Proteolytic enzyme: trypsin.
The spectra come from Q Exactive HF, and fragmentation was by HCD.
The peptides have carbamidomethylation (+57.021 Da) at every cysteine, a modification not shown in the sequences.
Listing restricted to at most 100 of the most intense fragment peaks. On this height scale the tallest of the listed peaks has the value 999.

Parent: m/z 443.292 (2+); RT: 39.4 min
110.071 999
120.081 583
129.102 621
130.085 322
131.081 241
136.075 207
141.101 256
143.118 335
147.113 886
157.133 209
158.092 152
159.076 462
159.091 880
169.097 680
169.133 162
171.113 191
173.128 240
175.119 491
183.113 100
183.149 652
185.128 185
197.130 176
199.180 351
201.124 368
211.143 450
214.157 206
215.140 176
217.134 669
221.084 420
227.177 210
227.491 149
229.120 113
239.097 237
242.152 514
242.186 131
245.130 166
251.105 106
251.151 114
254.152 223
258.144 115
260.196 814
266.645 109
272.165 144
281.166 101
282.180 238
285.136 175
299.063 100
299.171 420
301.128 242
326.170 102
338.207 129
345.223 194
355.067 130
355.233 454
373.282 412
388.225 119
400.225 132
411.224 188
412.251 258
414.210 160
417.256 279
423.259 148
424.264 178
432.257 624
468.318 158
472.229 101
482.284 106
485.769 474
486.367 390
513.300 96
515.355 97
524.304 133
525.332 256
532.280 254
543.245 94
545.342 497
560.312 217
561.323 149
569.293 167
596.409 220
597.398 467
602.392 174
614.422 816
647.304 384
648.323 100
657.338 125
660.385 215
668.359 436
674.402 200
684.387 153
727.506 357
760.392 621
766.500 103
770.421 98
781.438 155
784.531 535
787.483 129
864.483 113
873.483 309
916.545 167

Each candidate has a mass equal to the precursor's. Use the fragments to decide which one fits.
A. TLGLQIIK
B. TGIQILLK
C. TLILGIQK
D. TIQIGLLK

Answer: B, TGIQILLK.

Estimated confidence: 0.99
Fragment ions: {"y1 +K": 147.11, "y2 +L": 260.20, "y3 +L": 373.28, "y4 +I": 486.37, "y5 +Q": 614.42, "y6 +I": 727.51, "y7 +G": 784.53, "b2 +TG": 159.08, "b3 +I": 272.17, "b4 +Q": 400.23, "b5 +I": 513.30, "y1-H2O": 129.10, "y1-NH3": 130.09, "y2-H2O": 242.19, "y5-NH3": 597.40, "b3-H2O": 254.15, "a2": 131.08, "int. GIQ": 299.17, "int. IQI": 355.23, "int. IQIL": 468.32}
Likely interfering peptide: LPFPIIDDKNR, charge 3, m/z 443.25; its peaks: y1 175.12, b2 211.14, y3 417.26, y4 532.28, y6 760.39, y7 873.48